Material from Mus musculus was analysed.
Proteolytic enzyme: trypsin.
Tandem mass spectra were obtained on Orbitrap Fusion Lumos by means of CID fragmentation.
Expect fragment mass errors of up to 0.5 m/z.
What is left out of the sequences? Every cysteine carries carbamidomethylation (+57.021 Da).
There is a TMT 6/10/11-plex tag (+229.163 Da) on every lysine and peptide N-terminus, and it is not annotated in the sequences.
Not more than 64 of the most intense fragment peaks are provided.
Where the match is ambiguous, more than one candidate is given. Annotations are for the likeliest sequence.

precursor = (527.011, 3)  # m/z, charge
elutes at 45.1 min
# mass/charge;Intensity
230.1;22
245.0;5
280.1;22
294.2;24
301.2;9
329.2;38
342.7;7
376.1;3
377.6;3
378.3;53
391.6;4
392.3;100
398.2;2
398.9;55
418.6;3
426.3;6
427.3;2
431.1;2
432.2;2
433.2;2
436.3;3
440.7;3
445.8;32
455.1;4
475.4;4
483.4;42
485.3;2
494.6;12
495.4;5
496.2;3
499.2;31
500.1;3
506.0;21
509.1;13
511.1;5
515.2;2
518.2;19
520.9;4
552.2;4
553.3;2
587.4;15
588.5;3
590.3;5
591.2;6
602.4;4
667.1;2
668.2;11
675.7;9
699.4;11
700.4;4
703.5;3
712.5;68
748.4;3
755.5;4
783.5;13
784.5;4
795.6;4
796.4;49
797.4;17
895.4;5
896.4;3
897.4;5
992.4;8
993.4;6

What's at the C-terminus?
Glutamate, written E.

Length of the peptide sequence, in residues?
Residues: 8.

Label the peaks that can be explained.
245.0 [y2]; 602.4 [y3]; 699.4 [y4]; 796.4 [y5]; 398.9 [y5^2]; 587.4 [b1]; 294.2 [b1^2]; 783.5 [b3]; 392.3 [b3^2]; 668.2 [b6^2]; 445.8 [b6^3]; 755.5 [a3]; 588.5 [b1+i]; 700.4 [y4+i]; 784.5 [b3+i]; 797.4 [y5+i]

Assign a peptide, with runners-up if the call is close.
KPVPPKPE
Conf.: 99%